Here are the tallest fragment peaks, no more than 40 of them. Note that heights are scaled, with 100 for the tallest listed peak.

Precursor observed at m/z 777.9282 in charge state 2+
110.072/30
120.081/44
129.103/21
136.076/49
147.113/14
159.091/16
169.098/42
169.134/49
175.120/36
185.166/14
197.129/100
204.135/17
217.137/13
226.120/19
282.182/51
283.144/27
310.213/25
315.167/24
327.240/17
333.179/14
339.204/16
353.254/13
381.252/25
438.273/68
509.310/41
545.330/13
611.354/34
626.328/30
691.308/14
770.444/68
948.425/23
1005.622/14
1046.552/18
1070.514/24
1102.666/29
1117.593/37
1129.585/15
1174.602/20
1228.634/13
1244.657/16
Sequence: [Delta:H(2)C(2)]-LGIQAFEPQLVEGK
Confidence: strong, 90%
PTMs: an acetaldehyde adduct on the N-terminus
Monoisotopic mass: 1553.8453 Da
Backbone bonds with an ion: 9 of 13
Protein: DNA-directed RNA polymerase subunit beta' (rpoC, A0ABY3Z3N9)
Precursor neutral mass: 1553.842 Da
Residues the ladder does not order: L1-G2, F6-E7, P8-Q9, L10-V11
Ions assigned: 120.081 is immonium F, 129.103 is y1-H2O, 147.113 is y1, 169.134 is a2, 197.129 is b2, 204.135 is y2, 226.120 is internal PQ, 310.213 is b3, 315.167 is y3-H2O, 333.179 is y3, 339.204 is internal PQL, 438.273 is b4, 509.310 is b5, 545.330 is y5, 770.444 is y7, 1046.552 is y9, 1117.593 is y10, 1228.634 is y11-NH3

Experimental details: Species sampled: Streptomyces rimosus subsp. rimosus. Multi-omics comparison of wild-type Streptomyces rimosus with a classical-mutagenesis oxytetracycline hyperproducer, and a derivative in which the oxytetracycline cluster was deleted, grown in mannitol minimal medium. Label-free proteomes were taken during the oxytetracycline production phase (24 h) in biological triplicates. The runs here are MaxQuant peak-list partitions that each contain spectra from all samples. The sample: material: cells. Proteins were subjected to digestion with trypsin. Instrument: Q Exactive HF. These are deconvoluted peaks, so an ion of higher charge, the precursor included, can appear at its 1+ m/z.